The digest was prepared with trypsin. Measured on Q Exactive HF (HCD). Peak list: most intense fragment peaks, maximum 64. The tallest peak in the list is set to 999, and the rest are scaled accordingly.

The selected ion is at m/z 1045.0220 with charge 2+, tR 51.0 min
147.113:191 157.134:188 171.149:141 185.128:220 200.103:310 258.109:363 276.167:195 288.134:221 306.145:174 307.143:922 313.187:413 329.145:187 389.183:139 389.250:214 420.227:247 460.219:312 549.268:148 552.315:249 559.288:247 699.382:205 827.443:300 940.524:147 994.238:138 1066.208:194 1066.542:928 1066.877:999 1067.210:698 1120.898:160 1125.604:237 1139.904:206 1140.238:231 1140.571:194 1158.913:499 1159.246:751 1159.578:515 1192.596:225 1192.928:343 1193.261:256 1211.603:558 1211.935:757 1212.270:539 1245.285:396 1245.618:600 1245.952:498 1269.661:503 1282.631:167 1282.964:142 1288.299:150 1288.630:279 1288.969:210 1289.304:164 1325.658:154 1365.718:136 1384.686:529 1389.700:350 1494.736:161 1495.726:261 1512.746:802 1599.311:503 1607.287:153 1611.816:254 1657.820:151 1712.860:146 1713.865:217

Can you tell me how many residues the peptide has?
It contains 19 residues.

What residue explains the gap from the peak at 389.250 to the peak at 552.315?
The observed gap, 163.065, agrees with the residue mass of tyrosine (Y), 163.063.

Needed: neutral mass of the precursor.
Subtract 1.00728 from the m/z and multiply the result by 2: 2088.029 Da.

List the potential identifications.
ASFATVQDGSGQIQFYITR
Estimated confidence: confident
Not ruled out: none found

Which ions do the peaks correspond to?
1512.746 y13
1384.686 y12
1269.661 y11
460.219 b5-H2O
827.443 y6
1495.726 y13-NH3
1611.816 y14
552.315 y4
559.288 b6-H2O
1125.604 y9
288.134 b3-H2O
1713.865 y15 iso1
389.250 y3
699.382 y5
276.167 y2
306.145 b3
1494.736 y13-H2O
940.524 y7
1712.860 y15